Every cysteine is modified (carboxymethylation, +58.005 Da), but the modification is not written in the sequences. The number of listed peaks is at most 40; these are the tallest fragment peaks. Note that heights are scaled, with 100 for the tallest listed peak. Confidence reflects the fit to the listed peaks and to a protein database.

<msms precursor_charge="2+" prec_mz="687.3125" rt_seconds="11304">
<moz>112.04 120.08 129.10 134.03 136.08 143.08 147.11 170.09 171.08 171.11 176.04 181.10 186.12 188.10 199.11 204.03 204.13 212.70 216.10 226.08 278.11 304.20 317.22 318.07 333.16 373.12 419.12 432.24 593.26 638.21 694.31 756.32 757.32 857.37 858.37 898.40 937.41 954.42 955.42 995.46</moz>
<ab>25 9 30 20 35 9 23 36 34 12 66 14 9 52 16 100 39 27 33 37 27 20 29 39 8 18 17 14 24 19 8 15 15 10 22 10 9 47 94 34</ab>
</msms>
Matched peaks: 593.26 y5 | 694.31 y6 | 898.40 y8 | 995.46 y9 | 278.11 b2 | 120.08 immonium F | 136.08 immonium Y
Peptide candidates:
- YNTPGFTGCLSR (fairly high, 90%)
Modifications: only the fixed ones
Elemental formula: C59H88N16O20S
Calculated mass: 1372.6081 Da
Precursor error: +1.7 ppm
Share of listed intensity explained: 13%
Cleavages seen: 5 of 11
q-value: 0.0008
Observed mass: 1372.610 Da
Order not shown by the fragments: Y1-N2, G5-F6, G8-R12

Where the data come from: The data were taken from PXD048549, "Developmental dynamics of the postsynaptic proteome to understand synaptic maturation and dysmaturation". The study covers Callithrix jacchus and Mus musculus. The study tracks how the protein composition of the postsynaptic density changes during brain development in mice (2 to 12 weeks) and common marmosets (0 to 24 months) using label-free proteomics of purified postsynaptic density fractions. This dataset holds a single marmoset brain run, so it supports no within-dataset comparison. Conditions of this sample: health: normal; time: adult; extract: postsynaptic density fraction. Enzyme: trypsin. The instrument was Q Exactive HF-X, and the fragmentation method was HCD.